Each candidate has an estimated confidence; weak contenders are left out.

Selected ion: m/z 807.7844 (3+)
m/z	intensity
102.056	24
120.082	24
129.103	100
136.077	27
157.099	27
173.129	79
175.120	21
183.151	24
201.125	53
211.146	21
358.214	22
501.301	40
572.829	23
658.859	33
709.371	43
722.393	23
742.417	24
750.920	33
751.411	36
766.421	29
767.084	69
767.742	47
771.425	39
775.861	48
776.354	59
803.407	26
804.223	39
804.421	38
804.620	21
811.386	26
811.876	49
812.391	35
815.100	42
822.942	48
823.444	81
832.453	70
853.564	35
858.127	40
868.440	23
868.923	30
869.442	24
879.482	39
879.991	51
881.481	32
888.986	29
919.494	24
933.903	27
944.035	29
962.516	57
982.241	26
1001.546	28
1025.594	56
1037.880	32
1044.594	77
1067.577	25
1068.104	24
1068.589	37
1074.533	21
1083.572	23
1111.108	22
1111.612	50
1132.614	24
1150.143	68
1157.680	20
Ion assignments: 1044.594: y9, 1157.680: y10 +L, 722.393: y14^2, 750.920: y15^2 +G, 832.453: y16^2 +Y, 888.986: y17^2 +L, 962.516: y18^2 +F, 1067.577: y20^2 +PL, 1111.108: y21^2 +S, 201.125: b2 +TV, 129.103: y1-H2O, 823.444: y16-H2O^2, 879.991: y17-H2O^2, 173.129: a2, 358.214: int(PLF), 102.056: imm E, 120.082: imm F, 136.077: imm Y, 1111.612: y21^2 13C
Candidate peptides:
  TVSPLFLYGAGSALPELRAPSFK (prob. 0.90)
PTMs: none
Molecular formula: C114H177N27O31
Error: +8.7 ppm
Bond coverage: 9 of 22
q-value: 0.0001
Protein match: CRISPR-associated protein Cmr1 (DEACI_0434, A0A8S0Y046)
Observed mass: 2420.331 Da

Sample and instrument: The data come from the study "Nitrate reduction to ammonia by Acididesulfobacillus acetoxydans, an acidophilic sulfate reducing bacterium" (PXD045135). Organism(s): Acididesulfobacillus acetoxydans. Recorded for this sample: strain: DSM 29876; material: cells; medium: anoxic basal medium with glycerol and yeast extract; time: mid-exponential phase; treatment: sulfate as electron acceptor (20 mM sulfate). The protease used was trypsin. Peptides were fragmented with HCD and the spectra were recorded on Orbitrap Exploris 480.